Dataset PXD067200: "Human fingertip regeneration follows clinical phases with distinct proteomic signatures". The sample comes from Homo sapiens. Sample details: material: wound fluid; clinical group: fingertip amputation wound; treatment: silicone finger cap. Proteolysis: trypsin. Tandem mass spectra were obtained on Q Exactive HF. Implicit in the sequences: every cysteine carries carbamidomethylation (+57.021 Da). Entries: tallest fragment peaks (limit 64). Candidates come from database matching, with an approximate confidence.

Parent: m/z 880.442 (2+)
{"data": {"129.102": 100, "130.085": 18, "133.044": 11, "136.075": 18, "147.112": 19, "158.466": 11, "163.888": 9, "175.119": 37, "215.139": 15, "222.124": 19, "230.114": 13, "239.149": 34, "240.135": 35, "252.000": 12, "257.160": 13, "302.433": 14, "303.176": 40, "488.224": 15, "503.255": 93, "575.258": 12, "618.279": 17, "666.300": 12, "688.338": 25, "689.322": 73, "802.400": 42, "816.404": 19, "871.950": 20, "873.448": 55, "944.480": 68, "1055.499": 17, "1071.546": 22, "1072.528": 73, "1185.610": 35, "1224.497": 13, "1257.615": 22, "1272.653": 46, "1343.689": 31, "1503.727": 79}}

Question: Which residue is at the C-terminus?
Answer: R = arginine.

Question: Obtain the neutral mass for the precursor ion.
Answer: A neutral mass of 1758.869 Da follows from (m/z − 1.00728) × 2.

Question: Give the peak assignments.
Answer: 175.119 = y1 +R; 303.176 = y2 +Q; 503.255 = y4 +AE; 618.279 = y5 +D; 689.322 = y6 +A; 802.400 = y7 +I; 873.448 = y8 +A; 944.480 = y9 +A; 1072.528 = y10 +Q; 1185.610 = y11 +L; 1272.653 = y12 +S; 1343.689 = y13 +A; 1503.727 = y14 +C; 257.160 = b2 +KQ; 488.224 = b4 +CA; 575.258 = b5 +S; 688.338 = b6 +L; 816.404 = b7 +Q; 1071.546 = b10 +AAI; 1257.615 = b12 +AD; 1055.499 = y10-17; 239.149 = b2-18; 240.135 = b2-17; 133.044 = imm. C(cam)

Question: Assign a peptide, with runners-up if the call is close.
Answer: KQCASLQAAIADAEQR
Confidence: near certain

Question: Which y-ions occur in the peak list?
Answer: y1, y2, y4, y5, y6, y7, y8, y9, y10, y11, y12, y13 and y14.